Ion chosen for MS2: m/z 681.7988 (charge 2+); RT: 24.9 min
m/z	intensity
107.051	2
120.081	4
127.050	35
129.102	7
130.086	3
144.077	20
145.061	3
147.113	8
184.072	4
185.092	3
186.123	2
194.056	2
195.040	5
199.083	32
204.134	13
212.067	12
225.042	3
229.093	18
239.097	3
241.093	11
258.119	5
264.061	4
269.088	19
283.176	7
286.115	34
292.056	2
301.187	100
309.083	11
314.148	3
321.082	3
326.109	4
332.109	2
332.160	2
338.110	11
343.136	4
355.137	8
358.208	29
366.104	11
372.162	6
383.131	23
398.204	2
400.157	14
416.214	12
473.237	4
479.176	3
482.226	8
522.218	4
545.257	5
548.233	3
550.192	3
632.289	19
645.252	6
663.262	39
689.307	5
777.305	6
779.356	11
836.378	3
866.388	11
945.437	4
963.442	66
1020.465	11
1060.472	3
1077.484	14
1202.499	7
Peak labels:
y(1)	147.113
y(2)	204.134
y(3)	301.187
y(4)	416.214
y(5)	545.257
y(6)	632.289
y(7)	779.356
y(8)	866.388
y(9)	963.442
y(9)^2+	482.226
y(10)	1077.484
b(2)	286.115
b(3)	400.157
y(1)-H2O	129.102
y(1)-NH3	130.086
y(2)-H2O	186.123
y(3)-H2O	283.176
y(4)-H2O	398.204
y(9)-H2O	945.437
b(2)-NH3	269.088
b(3)-NH3	383.131
a(1)	144.077
a(2)	258.119
a(3)	372.162
int(PS)	185.092
int(NN)	229.093
int(PSF-H2O)	314.148
int(SED)	332.109
int(PSF)	332.160
int(FSED)	479.176
int(PSFSE)	548.233
int(PSFSED)	663.262
imm F	120.081
Candidates, best first:
1. (+57.02)-NNNPSFSEDPGK (tentative, 60%)
Measured neutral mass: 1361.583 Da

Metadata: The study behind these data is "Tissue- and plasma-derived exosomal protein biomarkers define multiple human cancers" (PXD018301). Species in the dataset: Homo sapiens and Mus musculus. Recorded for this sample: strain: AsPC-1 (pancreatic cancer cell line); material: exosomes from cell culture supernatant; extract: sequential ultracentrifugation, tryptic digest. Cleaved with trypsin. The data were collected using HCD fragmentation.